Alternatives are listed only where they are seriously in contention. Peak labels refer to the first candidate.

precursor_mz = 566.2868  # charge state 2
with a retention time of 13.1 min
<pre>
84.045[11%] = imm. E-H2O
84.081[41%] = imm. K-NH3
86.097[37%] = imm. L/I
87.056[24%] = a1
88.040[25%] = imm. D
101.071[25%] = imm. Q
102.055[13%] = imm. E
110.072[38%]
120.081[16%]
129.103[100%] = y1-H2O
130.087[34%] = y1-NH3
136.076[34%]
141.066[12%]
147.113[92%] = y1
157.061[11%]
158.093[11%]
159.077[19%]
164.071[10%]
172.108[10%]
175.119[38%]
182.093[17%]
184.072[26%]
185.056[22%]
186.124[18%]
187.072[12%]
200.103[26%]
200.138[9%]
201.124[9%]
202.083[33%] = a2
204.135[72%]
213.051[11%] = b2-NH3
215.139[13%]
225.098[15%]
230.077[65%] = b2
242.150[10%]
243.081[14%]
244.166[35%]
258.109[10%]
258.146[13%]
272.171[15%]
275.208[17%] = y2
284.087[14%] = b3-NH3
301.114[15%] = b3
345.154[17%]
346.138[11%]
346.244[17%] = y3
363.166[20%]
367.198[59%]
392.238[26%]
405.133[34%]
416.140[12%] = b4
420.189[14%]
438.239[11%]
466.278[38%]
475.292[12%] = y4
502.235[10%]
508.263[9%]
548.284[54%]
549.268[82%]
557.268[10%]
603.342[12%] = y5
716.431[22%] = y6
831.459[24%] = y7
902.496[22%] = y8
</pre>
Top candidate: NDADLQEAKK (very high)
Modified residues: none | Precursor error: +2.0 ppm | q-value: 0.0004 | Source protein: Dolichyl-diphosphooligosaccharide--protein glycosyltransferase subunit 1 (ribo-1, Q9GZH4) | Species: Caenorhabditis elegans | Residues whose order the peaks leave open: N1-D2

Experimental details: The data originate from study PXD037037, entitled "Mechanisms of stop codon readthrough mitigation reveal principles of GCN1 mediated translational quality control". Species in the dataset: Caenorhabditis elegans and Homo sapiens. The peptides result from digestion with trypsin. Mass spectrometer Q Exactive HF, fragmentation HCD.